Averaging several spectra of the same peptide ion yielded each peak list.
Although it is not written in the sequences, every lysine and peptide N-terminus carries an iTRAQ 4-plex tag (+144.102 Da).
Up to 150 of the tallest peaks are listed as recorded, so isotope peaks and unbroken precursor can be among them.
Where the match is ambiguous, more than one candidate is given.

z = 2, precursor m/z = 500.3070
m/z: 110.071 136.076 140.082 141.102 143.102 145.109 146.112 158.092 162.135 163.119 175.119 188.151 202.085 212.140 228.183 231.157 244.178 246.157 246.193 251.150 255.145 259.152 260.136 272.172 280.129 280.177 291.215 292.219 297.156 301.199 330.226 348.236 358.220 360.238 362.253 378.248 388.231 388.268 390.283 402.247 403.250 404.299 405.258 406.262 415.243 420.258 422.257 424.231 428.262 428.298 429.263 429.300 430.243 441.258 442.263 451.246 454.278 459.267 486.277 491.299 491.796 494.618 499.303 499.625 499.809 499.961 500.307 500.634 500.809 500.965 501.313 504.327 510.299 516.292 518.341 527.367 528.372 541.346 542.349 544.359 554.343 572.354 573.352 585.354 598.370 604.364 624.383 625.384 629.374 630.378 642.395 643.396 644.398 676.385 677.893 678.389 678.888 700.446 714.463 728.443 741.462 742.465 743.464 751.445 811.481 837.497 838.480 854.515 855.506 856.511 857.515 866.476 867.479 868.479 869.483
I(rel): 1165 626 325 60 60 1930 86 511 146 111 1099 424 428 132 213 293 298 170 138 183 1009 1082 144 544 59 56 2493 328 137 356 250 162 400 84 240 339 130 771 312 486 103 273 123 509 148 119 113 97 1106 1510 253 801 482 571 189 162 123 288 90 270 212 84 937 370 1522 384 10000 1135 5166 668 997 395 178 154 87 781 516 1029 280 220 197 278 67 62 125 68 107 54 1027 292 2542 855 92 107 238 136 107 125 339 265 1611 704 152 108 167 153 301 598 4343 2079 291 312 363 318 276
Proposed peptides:
1. NVTLGVPR (prob. 99%)
Molecular formula: C41[13C]3H78N13[15N]O12
Calculated monoisotopic mass: 998.5995 Da
Marked peaks:
- 175.12: y1+
- 272.17: y2+
- 428.26: y4+
- 541.35: y5+
- 642.40: y6+
- 741.46: y7+
- 259.15: b1+
- 358.22: b2+
- 459.27: b3+
- 572.35: b4+
- 629.37: b5+
- 728.44: b6+
- 158.09: y1-NH3+
- 255.15: y2-NH3+
- 624.38: y6-H2O+
- 441.26: b3-H2O+
- 554.34: b4-H2O+
- 231.16: a1+
- 330.23: a2+
- 544.36: a4+
- 700.45: a6+
- 491.30: precursor-H2O++
- 500.31: precursor++
- 145.11: intact tag
- 146.11: intact tag isotope
- 429.26: y4+ isotope
- 442.26: b3-H2O+ isotope
- 491.80: precursor-H2O++ isotope
- 500.81: precursor++ isotope
- 501.31: precursor++ 2nd isotope
- 542.35: y5+ isotope
- 573.35: b4+ isotope
- 625.38: y6-H2O+ isotope
- 630.38: b5+ isotope
- 643.40: y6+ isotope
- 644.40: y6+ 2nd isotope
- 742.47: y7+ isotope
- 743.46: y7+ 2nd isotope

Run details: Species of origin: Plasmodium falciparum. Ions fragmented via HCD.